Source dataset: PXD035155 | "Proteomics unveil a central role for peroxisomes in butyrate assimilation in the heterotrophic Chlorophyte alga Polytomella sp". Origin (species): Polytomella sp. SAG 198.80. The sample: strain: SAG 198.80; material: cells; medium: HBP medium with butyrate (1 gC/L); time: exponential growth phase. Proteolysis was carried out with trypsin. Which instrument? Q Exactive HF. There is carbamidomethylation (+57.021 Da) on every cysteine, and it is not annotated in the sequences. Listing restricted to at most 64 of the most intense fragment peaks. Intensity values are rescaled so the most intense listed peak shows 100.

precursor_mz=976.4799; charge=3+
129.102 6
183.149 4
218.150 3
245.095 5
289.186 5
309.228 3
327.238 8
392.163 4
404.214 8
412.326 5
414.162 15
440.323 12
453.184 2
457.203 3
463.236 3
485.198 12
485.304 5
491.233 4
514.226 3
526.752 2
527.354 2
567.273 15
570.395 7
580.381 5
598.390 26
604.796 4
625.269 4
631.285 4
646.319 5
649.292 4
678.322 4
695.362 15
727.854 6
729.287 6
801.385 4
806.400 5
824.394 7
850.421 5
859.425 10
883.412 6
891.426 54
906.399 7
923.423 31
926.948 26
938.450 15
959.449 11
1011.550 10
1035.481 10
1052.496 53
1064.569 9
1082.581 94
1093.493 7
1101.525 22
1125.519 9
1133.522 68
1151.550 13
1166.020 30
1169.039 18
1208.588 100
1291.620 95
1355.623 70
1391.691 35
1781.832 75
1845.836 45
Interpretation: KVVISAPSNDAPM[Oxidation]FVM[Oxidation]GVNNEKYDAAK
Confidence: confident
Also possible: nothing close
Modifications: oxidation on M13 and oxidation on M16
Error: -0.9 ppm
Matched intensity: 68%
Matched peaks: 129.102 -> y_1-H2O+, 218.150 -> y_2+, 245.095 -> int. PM[Oxidation], 289.186 -> y_3+, 309.228 -> b_3-H2O+, 327.238 -> b_3+, 392.163 -> int. PM[Oxidation]F, 404.214 -> y_4+, 412.326 -> a_4+, 414.162 -> int. PSND, 440.323 -> b_4+, 457.203 -> int. VNNE, 485.198 -> int. PSNDA, 491.233 -> int. PM[Oxidation]FV, 526.752 -> y_9++, 527.354 -> b_5+, 567.273 -> y_5+, 570.395 -> a_6+, 580.381 -> b_6-H2O+, 598.390 -> b_6+, 604.796 -> y_11++, 646.319 -> y_12-CH4SO++, 678.322 -> y_12++, 695.362 -> y_6+, 727.854 -> y_13++, 801.385 -> y_14++, 806.400 -> y_7-H2O+, 891.426 -> y_16-CH4SO++, 923.423 -> y_16++, 938.450 -> y_8+, 1011.550 -> b_10+, 1035.481 -> y_9-NH3+, 1052.496 -> y_9+, 1064.569 -> b_11-H2O+, 1082.581 -> b_11+, 1151.550 -> y_10+, 1208.588 -> y_11+, 1291.620 -> y_12-CH4SO+, 1355.623 -> y_12+, 1845.836 -> y_16+